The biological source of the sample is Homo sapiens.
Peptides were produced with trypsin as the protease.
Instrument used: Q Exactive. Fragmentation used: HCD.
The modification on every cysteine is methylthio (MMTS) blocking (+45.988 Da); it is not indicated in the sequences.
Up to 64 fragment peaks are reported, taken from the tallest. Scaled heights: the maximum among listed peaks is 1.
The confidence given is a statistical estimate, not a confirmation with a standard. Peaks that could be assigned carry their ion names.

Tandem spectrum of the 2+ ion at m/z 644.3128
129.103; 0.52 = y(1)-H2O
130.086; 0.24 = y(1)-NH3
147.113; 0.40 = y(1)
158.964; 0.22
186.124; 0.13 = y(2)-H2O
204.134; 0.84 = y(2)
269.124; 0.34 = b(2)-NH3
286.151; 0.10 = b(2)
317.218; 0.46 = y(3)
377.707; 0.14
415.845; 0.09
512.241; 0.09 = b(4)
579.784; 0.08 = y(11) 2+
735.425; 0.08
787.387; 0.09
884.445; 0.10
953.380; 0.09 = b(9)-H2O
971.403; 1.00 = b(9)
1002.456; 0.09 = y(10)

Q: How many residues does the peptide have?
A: Its length is 12 residues.

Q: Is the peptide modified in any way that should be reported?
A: None to report.

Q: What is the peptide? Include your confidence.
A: ERPEGETGDLGK
Confidence: 0.99

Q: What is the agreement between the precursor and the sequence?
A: The calculated value is m/z 644.3124, and the resulting error is +0.6 ppm.

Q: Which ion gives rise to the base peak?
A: That peak, m/z 971.403, is b(9): the first 9 residues (ERPEGETGD), charge 1+.

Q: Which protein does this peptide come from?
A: Chromodomain-helicase-DNA-binding protein 3 (CHD3, Q12873), residues 1663 to 1674.